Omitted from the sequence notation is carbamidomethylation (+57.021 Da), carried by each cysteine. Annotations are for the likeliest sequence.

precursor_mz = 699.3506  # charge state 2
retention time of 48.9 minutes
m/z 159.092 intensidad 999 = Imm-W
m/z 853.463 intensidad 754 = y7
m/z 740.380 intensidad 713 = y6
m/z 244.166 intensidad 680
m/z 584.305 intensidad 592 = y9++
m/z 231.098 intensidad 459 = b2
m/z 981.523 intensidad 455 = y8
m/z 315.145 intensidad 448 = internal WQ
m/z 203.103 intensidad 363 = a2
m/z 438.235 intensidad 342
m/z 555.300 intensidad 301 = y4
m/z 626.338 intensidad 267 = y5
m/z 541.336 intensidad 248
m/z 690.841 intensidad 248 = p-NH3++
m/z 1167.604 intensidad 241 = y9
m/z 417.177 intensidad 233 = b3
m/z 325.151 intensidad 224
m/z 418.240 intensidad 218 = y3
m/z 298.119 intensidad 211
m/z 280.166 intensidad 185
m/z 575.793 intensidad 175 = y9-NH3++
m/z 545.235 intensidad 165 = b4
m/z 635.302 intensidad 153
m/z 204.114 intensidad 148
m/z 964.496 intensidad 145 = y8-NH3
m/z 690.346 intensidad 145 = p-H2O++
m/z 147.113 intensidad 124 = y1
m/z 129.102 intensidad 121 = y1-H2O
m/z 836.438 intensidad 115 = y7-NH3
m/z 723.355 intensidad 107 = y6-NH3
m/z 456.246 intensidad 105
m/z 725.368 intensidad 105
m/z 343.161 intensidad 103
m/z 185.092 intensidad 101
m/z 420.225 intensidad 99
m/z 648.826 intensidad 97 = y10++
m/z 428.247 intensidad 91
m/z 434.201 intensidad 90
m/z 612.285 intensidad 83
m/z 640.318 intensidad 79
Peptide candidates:
1. TEWQLNAHRDK, probability 0.99
Mass error: +1.3 ppm | Explained intensity: 71% | Bond coverage: 9 of 10 | Protein's organism: Homo sapiens | Observed mass: 1396.687 Da | Residues whose order the peaks leave open: R9-D10

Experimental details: The origin of the sample is Homo sapiens. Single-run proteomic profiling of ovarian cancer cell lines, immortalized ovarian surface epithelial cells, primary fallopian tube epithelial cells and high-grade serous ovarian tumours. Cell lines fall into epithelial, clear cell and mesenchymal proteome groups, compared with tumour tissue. Sample details: material: high-grade serous ovarian tumour tissue; clinical group: high-grade serous ovarian cancer. Digestion: trypsin. MS2 fragmentation method: HCD.